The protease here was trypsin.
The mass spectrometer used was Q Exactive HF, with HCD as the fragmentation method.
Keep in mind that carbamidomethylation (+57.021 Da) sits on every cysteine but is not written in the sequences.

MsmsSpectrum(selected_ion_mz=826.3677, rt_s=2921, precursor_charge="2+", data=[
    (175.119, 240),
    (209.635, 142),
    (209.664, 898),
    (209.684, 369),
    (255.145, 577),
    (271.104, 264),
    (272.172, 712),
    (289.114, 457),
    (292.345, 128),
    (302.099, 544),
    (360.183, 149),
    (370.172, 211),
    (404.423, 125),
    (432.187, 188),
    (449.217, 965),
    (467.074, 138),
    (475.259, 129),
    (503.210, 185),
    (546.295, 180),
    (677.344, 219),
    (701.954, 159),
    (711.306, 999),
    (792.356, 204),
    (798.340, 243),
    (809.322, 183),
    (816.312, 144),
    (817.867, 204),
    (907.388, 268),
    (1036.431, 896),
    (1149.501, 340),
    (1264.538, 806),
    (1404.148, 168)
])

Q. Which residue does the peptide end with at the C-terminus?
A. R, arginine.

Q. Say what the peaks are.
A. 175.119 [y1 +R], 475.259 [y4 +GKD], 546.295 [y5 +A], 677.344 [y6 +M], 792.356 [y7 +D], 907.388 [y8 +D], 1036.431 [y9 +E], 1149.501 [y10 +L], 1264.538 [y11 +D], 289.114 [b4], 503.210 [b6 +VD], 271.104 [b4-H2O], 370.172 [b5-H2O], 817.867 [precursor-NH3++]

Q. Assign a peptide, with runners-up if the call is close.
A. SGGSVDLEDDMAGKDR [firm]

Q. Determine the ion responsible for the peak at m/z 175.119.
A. m/z 175.119 is y1: the last residue (R), charge 1+.

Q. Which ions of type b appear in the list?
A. b4 and b6.

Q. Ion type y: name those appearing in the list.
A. y1, y4, y5, y6, y7, y8, y9, y10 and y11.

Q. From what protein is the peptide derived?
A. ATP-dependent helicase BRM (BRM, Q6EVK6), residues 1450 to 1465; it is shared, with other genes numbering 3.